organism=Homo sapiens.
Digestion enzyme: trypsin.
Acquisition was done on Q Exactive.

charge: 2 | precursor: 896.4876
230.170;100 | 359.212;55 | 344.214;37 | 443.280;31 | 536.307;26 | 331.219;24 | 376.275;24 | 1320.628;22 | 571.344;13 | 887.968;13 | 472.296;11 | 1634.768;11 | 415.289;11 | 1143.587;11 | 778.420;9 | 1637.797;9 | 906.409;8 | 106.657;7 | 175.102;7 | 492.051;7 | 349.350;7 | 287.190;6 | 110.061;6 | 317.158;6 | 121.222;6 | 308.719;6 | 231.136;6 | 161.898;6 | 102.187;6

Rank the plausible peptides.
[TMT6plex]-NVQENSLEIC[Carbamidomethyl]K[TMT6plex]
How sure: secure
Also possible: n/a

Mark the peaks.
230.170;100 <tag ion> | 359.212;55 <unassigned> | 344.214;37 <b(1)> | 443.280;31 <b(2)> | 536.307;26 <y(2)> | 331.219;24 <unassigned> | 376.275;24 <y(1)> | 1320.628;22 <unassigned> | 571.344;13 <b(3)> | 887.968;13 <p-NH3++> | 472.296;11 <unassigned> | 1634.768;11 <unassigned> | 415.289;11 <a(2)> | 1143.587;11 <b(8)> | 778.420;9 <y(4)> | 1637.797;9 <unassigned> | 906.409;8 <unassigned> | 106.657;7 <unassigned> | 175.102;7 <unassigned> | 492.051;7 <unassigned> | 349.350;7 <unassigned> | 287.190;6 <unassigned> | 110.061;6 <unassigned> | 317.158;6 <unassigned> | 121.222;6 <unassigned> | 308.719;6 <unassigned> | 231.136;6 <unassigned> | 161.898;6 <unassigned> | 102.187;6 <unassigned>

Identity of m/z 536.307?
Peak at m/z 536.307, assigned y(2): the last 2 residues (CK), charge 1+.

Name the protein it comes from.
Putative ATP-dependent RNA helicase DHX57 (DHX57, Q6P158), residues 296 to 306.

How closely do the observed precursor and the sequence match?
Compared with the calculated m/z (896.4874), the error amounts to +0.2 ppm.